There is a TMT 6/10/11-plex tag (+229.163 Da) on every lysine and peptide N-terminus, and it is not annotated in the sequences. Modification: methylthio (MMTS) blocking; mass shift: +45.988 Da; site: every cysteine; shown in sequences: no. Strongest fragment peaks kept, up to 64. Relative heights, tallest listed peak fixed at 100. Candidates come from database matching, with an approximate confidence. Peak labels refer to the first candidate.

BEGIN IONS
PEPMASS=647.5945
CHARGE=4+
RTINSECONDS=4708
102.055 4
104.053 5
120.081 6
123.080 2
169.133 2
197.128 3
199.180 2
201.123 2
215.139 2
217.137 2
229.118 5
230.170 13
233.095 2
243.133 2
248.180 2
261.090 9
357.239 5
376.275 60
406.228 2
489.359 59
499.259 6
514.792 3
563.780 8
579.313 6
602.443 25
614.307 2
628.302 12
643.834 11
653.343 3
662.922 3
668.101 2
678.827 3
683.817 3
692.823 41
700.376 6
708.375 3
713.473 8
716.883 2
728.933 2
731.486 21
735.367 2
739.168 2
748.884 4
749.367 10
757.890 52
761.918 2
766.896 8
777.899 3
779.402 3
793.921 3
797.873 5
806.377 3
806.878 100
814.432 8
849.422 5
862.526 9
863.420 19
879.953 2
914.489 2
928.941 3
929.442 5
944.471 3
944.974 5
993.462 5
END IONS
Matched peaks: 376.275 = y1 +K | 489.359 = y2 +L | 602.443 = y3 +L | 731.486 = y4 +E | 862.526 = y5 +M | 406.228 = b3 2+ +KGS(+79.97) | 499.259 = b5 2+ +GE | 563.780 = b6 2+ +E | 628.302 = b7 2+ +E | 692.823 = b8 2+ +E | 749.367 = b9 2+ +I | 806.878 = b10 2+ +D | 863.420 = b11 2+ +I | 928.941 = b12 2+ +M | 993.462 = b13 2+ +E | 713.473 = b3-H3PO4 | 357.239 = b3-H3PO4 2+ | 514.792 = b6-H3PO4 2+ | 579.313 = b7-H3PO4 2+ | 643.834 = b8-H3PO4 2+ | 683.817 = b8-H2O 2+ | 700.376 = b9-H3PO4 2+ | 757.890 = b10-H3PO4 2+ | 797.873 = b10-H2O 2+ | 814.432 = b11-H3PO4 2+ | 879.953 = b12-H3PO4 2+ | 944.471 = b13-H3PO4 2+ | 201.123 = internal ID-CO | 215.139 = internal EI-CO | 229.118 = internal ID | 233.095 = internal ME-CO | 243.133 = internal EI | 261.090 = internal ME | 102.055 = immonium E | 104.053 = immonium M | 230.170 = tag ion | 929.442 = b12 2+ isotope | 944.974 = b13-H3PO4 2+ isotope
Ranking:
* KGS(+79.97)GEEEEIDIMELLK - near certain, 99%
Molecular formula: C101[13C]12H191N21[15N]3O39PS; Calculated mass: 2586.3472 Da; Precursor mass error: +0.6 ppm; Matched intensity: 88%; Bond coverage: 12 of 15; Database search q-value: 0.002; Protein match: Titin (Ttn, A2ASS6); Protein positions: 9457-9472; Measured neutral mass: 2586.349 Da; Residues the ladder does not order: K1-S3, G4-E5

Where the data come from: Material from Mus musculus was analysed. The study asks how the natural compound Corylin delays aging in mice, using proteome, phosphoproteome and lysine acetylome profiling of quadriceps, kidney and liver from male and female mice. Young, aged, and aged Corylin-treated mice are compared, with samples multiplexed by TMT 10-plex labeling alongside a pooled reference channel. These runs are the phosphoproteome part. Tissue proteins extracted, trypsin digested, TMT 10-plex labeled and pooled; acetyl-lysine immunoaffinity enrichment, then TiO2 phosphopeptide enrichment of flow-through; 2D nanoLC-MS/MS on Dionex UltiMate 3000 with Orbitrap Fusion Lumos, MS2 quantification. Recorded for this sample: strain: C57BL/6J; material: quadriceps muscle; extract: TiO2 phosphopeptide enrichment (acetyl-lysine flow-through); sex: male; mixed groups: young, aged, aged + Corylin, pooled reference. The protease used was trypsin. Spectrometer: Orbitrap Fusion Lumos.